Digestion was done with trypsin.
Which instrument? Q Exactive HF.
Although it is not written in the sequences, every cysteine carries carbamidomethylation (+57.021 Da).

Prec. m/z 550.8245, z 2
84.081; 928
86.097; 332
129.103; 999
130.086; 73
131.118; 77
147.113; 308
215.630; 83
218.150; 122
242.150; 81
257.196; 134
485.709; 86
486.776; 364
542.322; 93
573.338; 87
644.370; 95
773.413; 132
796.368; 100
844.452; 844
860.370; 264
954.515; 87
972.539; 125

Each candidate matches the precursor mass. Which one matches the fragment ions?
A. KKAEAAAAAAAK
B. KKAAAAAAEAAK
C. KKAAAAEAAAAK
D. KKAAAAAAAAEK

(A)
The counts of b and y ions that match are 9 for A, 7 for B, 7 for C and 6 for D.

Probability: 99%
Ion assignments:
Imm-K-NH3: 84.08
y1-H2O+: 129.10
y1-NH3+: 130.09
y1+: 147.11
y2+: 218.15
b2+: 257.20
y11++: 486.78
y7+: 573.34
y8+: 644.37
y9+: 773.41
y10+: 844.45
y11+: 972.54